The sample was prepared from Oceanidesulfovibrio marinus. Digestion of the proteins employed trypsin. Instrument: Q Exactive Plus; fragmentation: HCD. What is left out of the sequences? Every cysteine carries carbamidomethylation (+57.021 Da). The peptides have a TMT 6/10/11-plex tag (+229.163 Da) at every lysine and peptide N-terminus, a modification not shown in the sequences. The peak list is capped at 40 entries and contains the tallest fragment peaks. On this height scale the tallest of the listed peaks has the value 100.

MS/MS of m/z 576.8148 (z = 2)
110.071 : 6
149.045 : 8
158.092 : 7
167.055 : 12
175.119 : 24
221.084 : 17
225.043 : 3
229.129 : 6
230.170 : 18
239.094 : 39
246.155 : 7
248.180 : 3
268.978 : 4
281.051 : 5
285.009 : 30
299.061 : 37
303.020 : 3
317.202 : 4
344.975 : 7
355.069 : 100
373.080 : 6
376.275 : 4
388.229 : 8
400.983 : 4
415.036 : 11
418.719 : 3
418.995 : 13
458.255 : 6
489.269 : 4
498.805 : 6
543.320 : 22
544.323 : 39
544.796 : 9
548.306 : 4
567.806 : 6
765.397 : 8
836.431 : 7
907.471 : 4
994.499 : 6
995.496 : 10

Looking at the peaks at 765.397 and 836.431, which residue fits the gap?
Spacing 71.034 -> alanine (A), residue mass 71.037.

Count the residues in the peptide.
It contains 9 residues.

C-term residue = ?
R, arginine.

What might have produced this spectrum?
{"SYGVEAAAR": "very high, 99%"}

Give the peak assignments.
y1 (175.12), y2 (246.16), y4 (388.23), y8²⁺ (418.72), b1 (317.20), b5 (765.40), b6 (836.43), b7 (907.47), y1-NH3 (158.09), y2-NH3 (229.13), p-H2O²⁺ (567.81), whole tag (230.17)

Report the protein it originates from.
Penicillin-binding protein 1A (DQK91_19885, A0A6P1ZC20), residues 175 to 183.